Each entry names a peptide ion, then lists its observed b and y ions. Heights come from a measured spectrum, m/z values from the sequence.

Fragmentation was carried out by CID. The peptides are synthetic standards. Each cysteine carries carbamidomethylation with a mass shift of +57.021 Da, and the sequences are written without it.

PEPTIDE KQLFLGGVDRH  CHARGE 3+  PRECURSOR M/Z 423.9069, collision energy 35
156.077 / 0.48 = y1
156.593 / 0.07 = y2 2+
214.106 / 0.10 = y3 2+
257.161 / 0.03 = b2
259.160 / 0.02 = b4 2+
263.640 / 0.22 = y4 2+
292.151 / 0.57 = y5 2+
312.178 / 0.26 = y2
315.702 / 0.03 = b5 2+
320.662 / 1.00 = y6 2+
344.213 / 0.06 = b6 2+
370.245 / 0.10 = b3
372.724 / 0.06 = b7 2+
377.204 / 0.26 = y7 2+
427.205 / 0.17 = y3
450.738 / 0.20 = y8 2+
479.771 / 0.04 = b9 2+
507.280 / 0.52 = y9 2+
517.313 / 0.62 = b4
526.273 / 0.19 = y4
557.822 / 0.47 = b10 2+
571.309 / 0.53 = y10 2+
583.295 / 0.37 = y5
630.397 / 0.34 = b5
640.316 / 0.80 = y6
687.419 / 0.13 = b6
744.440 / 0.30 = b7
753.400 / 0.09 = y7
900.469 / 0.06 = y8
958.536 / 0.03 = b9

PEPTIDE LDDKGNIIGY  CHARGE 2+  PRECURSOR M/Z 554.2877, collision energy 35
182.081 / 0.22 = y1
229.118 / 0.05 = b2
239.103 / 0.60 = y2
344.145 / 0.02 = b3
352.187 / 0.22 = y3
378.698 / 0.03 = b7 2+
435.240 / 0.06 = b8 2+
463.751 / 0.10 = b9 2+
465.271 / 0.06 = y4
472.240 / 0.04 = b4
529.262 / 0.02 = b5
636.335 / 0.03 = y6
643.305 / 0.07 = b6
756.389 / 0.55 = b7
764.430 / 0.03 = y7
869.473 / 1.00 = b8
879.457 / 0.15 = y8
926.494 / 0.27 = b9
994.484 / 0.04 = y9

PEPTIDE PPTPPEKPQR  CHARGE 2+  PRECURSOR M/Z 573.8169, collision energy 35
175.119 / 0.11 = y1
195.113 / 0.05 = b2
296.160 / 0.40 = b3
377.714 / 0.18 = y6 2+
393.213 / 0.02 = b4
400.230 / 0.15 = y3
422.732 / 0.01 = b8 2+
426.240 / 0.68 = y7 2+
476.764 / 0.26 = y8 2+
525.291 / 0.43 = y9 2+
528.325 / 0.53 = y4
619.309 / 0.22 = b6
657.368 / 0.08 = y5
747.404 / 0.06 = b7
754.421 / 0.38 = y6
851.473 / 1.00 = y7
952.521 / 0.23 = y8
972.515 / 0.02 = b9
1049.574 / 0.07 = y9

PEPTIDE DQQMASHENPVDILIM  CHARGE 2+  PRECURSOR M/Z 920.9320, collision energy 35
376.226 / 0.03 = y3
489.311 / 0.02 = y4
569.733 / 0.01 = b10 2+
604.337 / 0.01 = y5
619.267 / 0.02 = b11 2+
676.780 / 0.31 = b12 2+
733.322 / 0.59 = b13 2+
735.360 / 0.02 = y13 2+
789.865 / 0.86 = b14 2+
798.320 / 0.02 = b7
800.459 / 0.07 = y7
846.406 / 1.00 = b15 2+
863.419 / 0.02 = y15 2+
1041.405 / 0.15 = b9
1237.527 / 0.07 = b11
1267.635 / 0.02 = y11
1352.554 / 0.07 = b12
1465.638 / 0.15 = b13
1578.722 / 0.03 = b14

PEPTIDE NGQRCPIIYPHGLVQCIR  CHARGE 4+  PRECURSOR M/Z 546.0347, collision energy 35
300.130 / 0.02 = b3
308.635 / 0.02 = b5 2+
357.161 / 0.02 = b6 2+
413.703 / 0.15 = b7 2+
414.885 / 0.02 = y10 3+
446.224 / 0.02 = b11 3+
448.234 / 0.03 = y3
452.580 / 0.03 = y11 3+
456.231 / 0.03 = b4
465.231 / 0.01 = b12 3+
470.245 / 0.05 = b8 2+
491.766 / 0.07 = y8 2+
502.926 / 0.03 = b13 3+
522.626 / 0.16 = y13 3+
540.293 / 0.01 = y9 2+
576.292 / 0.04 = y4
600.303 / 0.01 = b10 2+
616.262 / 0.05 = b5
621.824 / 0.12 = y10 2+
628.003 / 0.14 = y15 3+
668.833 / 0.02 = b11 2+
669.673 / 0.01 = b17 3+
670.689 / 0.12 = y16 3+
675.361 / 0.02 = y5
678.366 / 1.00 = y11 2+
689.696 / 0.14 = y17 3+
697.343 / 0.02 = b12 2+
713.315 / 0.02 = b6
734.908 / 0.07 = y12 2+
753.885 / 0.02 = b13 2+
783.435 / 0.15 = y13 2+
826.399 / 0.01 = b7
845.466 / 0.02 = y7

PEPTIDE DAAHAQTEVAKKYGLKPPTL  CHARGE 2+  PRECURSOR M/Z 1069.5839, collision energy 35
330.202 / 0.04 = y3
395.167 / 0.04 = b4
427.255 / 0.80 = y4
466.204 / 0.07 = b5
555.350 / 0.09 = y5
594.263 / 0.07 = b6
668.434 / 0.01 = y6
695.311 / 0.03 = b7
707.360 / 0.01 = b13 2+
725.456 / 0.08 = y7
792.412 / 0.10 = b15 2+
824.353 / 0.10 = b8
856.460 / 0.38 = b16 2+
872.504 / 0.04 = y16 2+
888.519 / 0.14 = y8
904.986 / 0.14 = b17 2+
923.422 / 0.17 = b9
941.033 / 0.15 = y17 2+
953.513 / 0.03 = b18 2+
976.552 / 0.08 = y18 2+
994.459 / 0.21 = b10
1004.037 / 0.10 = b19 2+
1012.070 / 0.31 = y19 2+
1016.614 / 0.18 = y9
1122.554 / 0.13 = b11
1144.709 / 0.09 = y10
1215.746 / 0.15 = y11
1250.649 / 0.16 = b12
1314.814 / 0.09 = y12
1413.712 / 0.09 = b13
1443.857 / 0.06 = y13
1470.734 / 0.03 = b14
1544.905 / 0.08 = y14
1583.818 / 0.22 = b15
1672.963 / 0.04 = y15
1711.913 / 1.00 = b16
1744.000 / 0.05 = y16

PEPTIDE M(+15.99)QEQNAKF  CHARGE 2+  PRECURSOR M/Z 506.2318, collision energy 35
166.086 / 0.14 = y1
276.101 / 0.21 = b2
294.181 / 0.42 = y2
365.218 / 0.22 = y3
368.685 / 0.01 = y6 2+
405.144 / 0.33 = b3
423.692 / 0.37 = b7 2+
432.714 / 0.18 = y7 2+
479.261 / 0.20 = y4
533.202 / 0.16 = b4
607.320 / 0.20 = y5
647.245 / 0.22 = b5
718.282 / 1.00 = b6
736.362 / 0.62 = y6
846.377 / 0.16 = b7
864.421 / 0.07 = y7

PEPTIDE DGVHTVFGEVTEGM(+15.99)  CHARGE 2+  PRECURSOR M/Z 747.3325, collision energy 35
223.075 / 0.15 = y2
352.117 / 0.10 = y3
409.183 / 0.03 = b4
453.165 / 0.51 = y4
471.719 / 0.01 = b9 2+
510.231 / 0.04 = b5
521.254 / 0.02 = b10 2+
552.233 / 0.31 = y5
571.777 / 0.02 = b11 2+
609.299 / 0.22 = b6
611.774 / 0.02 = y11 2+
636.299 / 0.05 = b12 2+
661.308 / 0.04 = y12 2+
664.810 / 0.12 = b13 2+
681.276 / 0.14 = y6
689.819 / 0.15 = y13 2+
738.297 / 0.56 = y7
756.367 / 0.16 = b7
813.389 / 0.06 = b8
885.366 / 0.32 = y8
942.432 / 0.51 = b9
984.434 / 0.04 = y9
1041.500 / 1.00 = b10
1085.482 / 0.03 = y10
1142.548 / 0.33 = b11
1222.541 / 0.02 = y11
1271.590 / 0.53 = b12
1328.612 / 0.24 = b13

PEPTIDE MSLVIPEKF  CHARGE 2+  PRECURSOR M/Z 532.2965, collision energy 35
166.086 / 0.03 = y1
219.080 / 0.07 = b2
294.181 / 0.06 = y2
317.184 / 0.02 = y5 2+
332.164 / 0.14 = b3
366.718 / 0.02 = y6 2+
423.224 / 0.07 = y3
431.232 / 0.39 = b4
466.776 / 0.21 = y8 2+
520.277 / 1.00 = y4
544.316 / 0.25 = b5
633.361 / 0.59 = y5
732.429 / 0.31 = y6
770.412 / 0.04 = b7
845.513 / 0.20 = y7
898.507 / 0.06 = b8
932.545 / 0.12 = y8

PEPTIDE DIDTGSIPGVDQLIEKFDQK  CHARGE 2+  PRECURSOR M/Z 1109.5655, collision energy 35
390.198 / 0.01 = y3
445.193 / 0.01 = b4
502.214 / 0.02 = b5
537.267 / 0.04 = y4
589.246 / 0.05 = b6
665.362 / 0.06 = y5
702.330 / 0.06 = b7
758.904 / 0.19 = y13 2+
794.404 / 0.08 = y6
815.446 / 0.05 = y14 2+
858.962 / 0.04 = y15 2+
887.473 / 0.04 = y16 2+
907.488 / 0.05 = y7
937.997 / 0.30 = y17 2+
955.473 / 0.02 = b10
972.483 / 0.02 = b18 2+
995.510 / 0.04 = y18 2+
1020.572 / 0.04 = y8
1036.513 / 0.02 = b19 2+
1052.052 / 0.18 = y19 2+
1070.500 / 0.02 = b11
1148.631 / 0.15 = y9
1263.658 / 0.11 = y10
1311.643 / 0.02 = b13
1362.726 / 0.02 = y11
1419.748 / 0.04 = y12
1424.727 / 0.01 = b14
1516.801 / 1.00 = y13
1629.885 / 0.03 = y14
1773.938 / 0.01 = y16
1828.933 / 0.03 = b17
1943.960 / 0.15 = b18

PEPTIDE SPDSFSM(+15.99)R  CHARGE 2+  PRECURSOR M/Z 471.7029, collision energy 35
175.119 / 0.06 = y1
185.092 / 0.26 = b2
278.631 / 0.04 = y4 2+
300.119 / 0.46 = b3
322.154 / 0.11 = y2
379.661 / 0.11 = y6 2+
387.151 / 0.27 = b4
409.186 / 0.80 = y3
428.187 / 1.00 = y7 2+
534.219 / 0.14 = b5
556.255 / 0.78 = y4
621.251 / 0.03 = b6
643.287 / 0.82 = y5
758.314 / 0.90 = y6
768.287 / 0.03 = b7
855.367 / 0.02 = y7

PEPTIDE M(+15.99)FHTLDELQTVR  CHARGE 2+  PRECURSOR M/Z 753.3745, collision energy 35
274.187 / 0.01 = y2
295.111 / 0.02 = b2
375.235 / 0.09 = y3
432.170 / 0.14 = b3
487.269 / 0.02 = y8 2+
503.294 / 0.12 = y4
533.218 / 0.12 = b4
606.323 / 1.00 = y10 2+
616.378 / 0.20 = y5
646.302 / 0.11 = b5
679.857 / 0.05 = y11 2+
745.420 / 0.40 = y6
761.329 / 0.12 = b6
860.447 / 0.52 = y7
890.371 / 0.11 = b7
973.531 / 0.55 = y8
1003.455 / 0.08 = b8
1074.579 / 0.67 = y9
1131.514 / 0.07 = b9
1211.638 / 0.15 = y10
1232.562 / 0.02 = b10
1331.630 / 0.05 = b11
1358.706 / 0.02 = y11

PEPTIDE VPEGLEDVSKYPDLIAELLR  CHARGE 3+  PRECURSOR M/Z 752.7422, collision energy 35
288.203 / 0.03 = y2
326.171 / 0.08 = b3
401.287 / 0.07 = y3
496.277 / 0.04 = b5
520.311 / 0.45 = y9 2+
527.774 / 0.03 = b10 2+
530.330 / 0.14 = y4
601.367 / 0.77 = y5
609.306 / 0.11 = b11 2+
625.319 / 0.06 = b6
657.832 / 0.03 = b12 2+
665.890 / 0.07 = y11 2+
709.406 / 0.08 = y12 2+
714.451 / 0.41 = y6
715.346 / 0.31 = b13 2+
740.346 / 0.10 = b7
758.940 / 0.08 = y13 2+
771.888 / 0.06 = b14 2+
816.454 / 0.18 = y14 2+
827.535 / 0.30 = y7
828.430 / 0.23 = b15 2+
839.415 / 0.14 = b8
863.949 / 0.06 = b16 2+
880.975 / 0.17 = y15 2+
926.447 / 0.07 = b9
928.470 / 0.06 = b17 2+
937.517 / 0.11 = y16 2+
942.562 / 0.15 = y8
966.028 / 0.49 = y17 2+
985.012 / 0.04 = b18 2+
1030.549 / 0.55 = y18 2+
1039.615 / 1.00 = y9
1041.554 / 0.17 = b19 2+
1054.542 / 0.27 = b10
1079.076 / 0.25 = y19 2+
1202.678 / 0.17 = y10
1217.605 / 0.18 = b11
1330.773 / 0.03 = y11
1417.805 / 0.01 = y12